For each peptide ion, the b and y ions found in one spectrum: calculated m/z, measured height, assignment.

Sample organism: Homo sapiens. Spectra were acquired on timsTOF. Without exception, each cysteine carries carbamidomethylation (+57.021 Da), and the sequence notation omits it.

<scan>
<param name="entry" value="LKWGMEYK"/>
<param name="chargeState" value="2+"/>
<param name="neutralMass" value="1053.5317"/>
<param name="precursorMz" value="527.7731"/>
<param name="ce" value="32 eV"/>
<mz_array>813.360 570.259 627.281 439.219 310.176 428.266 745.370 941.455</mz_array>
<intensity_array>100.0 45.6 37.7 17.9 16.1 15.9 12.0 11.5</intensity_array>
<label>"y6" "y4" "y5" "y3" "y2" "b3" "b6" "y7"</label>
</scan>

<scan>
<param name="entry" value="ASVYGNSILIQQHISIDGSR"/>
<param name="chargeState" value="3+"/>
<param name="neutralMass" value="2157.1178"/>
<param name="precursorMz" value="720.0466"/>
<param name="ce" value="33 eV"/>
<mz_array>506.762 1253.660 840.955 547.283 627.333 319.172 740.418 421.208 1044.048 683.875 783.934 570.791 869.466 950.997 992.510 862.970 747.400 634.315 884.458 434.199</mz_array>
<intensity_array>100.0 97.3 82.4 81.1 81.1 73.6 69.6 60.2 60.2 59.5 56.7 54.7 54.1 53.4 37.2 33.1 29.1 20.9 15.5 14.2</intensity_array>
<label>"y9++" "y11" "y15++" "y5" "y11++" "y3" "y13++" "b4" "y19++" "y12++" "y14++" "y10++" "y16++" "y17++" "b19++" "b16++" "y7" "y6" "y8" "y4"</label>
</scan>

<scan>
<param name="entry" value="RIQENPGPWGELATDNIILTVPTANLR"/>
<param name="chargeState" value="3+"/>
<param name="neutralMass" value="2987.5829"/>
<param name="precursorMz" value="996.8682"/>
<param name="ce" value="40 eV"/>
<mz_array>671.383 632.807 1174.634 402.246 1003.010 1159.611 770.452 889.926 1059.553 574.331 946.469 641.337 871.500 1097.668 795.411</mz_array>
<intensity_array>100.0 98.0 75.8 50.3 50.3 50.3 45.0 44.3 40.9 38.3 38.3 34.9 29.5 18.1 6.0</intensity_array>
<label>"y6" "b11++" "y22++" "y3" "b18++" "b21++" "y7" "b16++" "b19++" "y5" "b17++" "b5" "y8" "y10" "b7"</label>
</scan>

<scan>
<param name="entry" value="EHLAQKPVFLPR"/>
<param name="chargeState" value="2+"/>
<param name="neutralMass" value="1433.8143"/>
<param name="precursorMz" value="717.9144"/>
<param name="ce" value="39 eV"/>
<mz_array>579.289 728.445 1055.636 451.230 856.540 267.109 1168.720 380.193 707.383 984.599</mz_array>
<intensity_array>100.0 87.4 80.6 79.6 65.0 64.1 55.3 45.6 43.7 23.3</intensity_array>
<label>"b5" "y6" "y9" "b4" "y7" "b2" "y10" "b3" "b6" "y8"</label>
</scan>

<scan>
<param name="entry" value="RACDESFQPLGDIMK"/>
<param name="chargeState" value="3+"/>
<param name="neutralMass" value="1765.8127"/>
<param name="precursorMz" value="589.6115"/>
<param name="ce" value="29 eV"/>
<mz_array>719.278 388.176 773.423 563.286 632.246 387.215 866.346 391.237 503.203 506.264 994.405</mz_array>
<intensity_array>100.0 94.2 80.4 78.3 62.3 56.5 46.4 42.0 35.5 33.3 28.3</intensity_array>
<label>"b6" "b3" "y7" "y5" "b5" "y7++" "b7" "y3" "b4" "y4" "b8"</label>
</scan>

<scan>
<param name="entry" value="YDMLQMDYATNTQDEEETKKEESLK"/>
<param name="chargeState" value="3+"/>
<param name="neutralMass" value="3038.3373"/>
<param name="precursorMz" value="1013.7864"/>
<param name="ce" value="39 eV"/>
<mz_array>1195.039 990.474 1315.610 523.222 897.348 904.431 651.281 1072.005 1129.519 410.138 782.321</mz_array>
<intensity_array>100.0 84.5 68.2 65.9 55.8 55.8 52.7 38.0 38.0 27.1 17.1</intensity_array>
<label>"y20++" "y17++" "y22++" "b4" "b7" "y15++" "b5" "y18++" "y19++" "b3" "b6"</label>
</scan>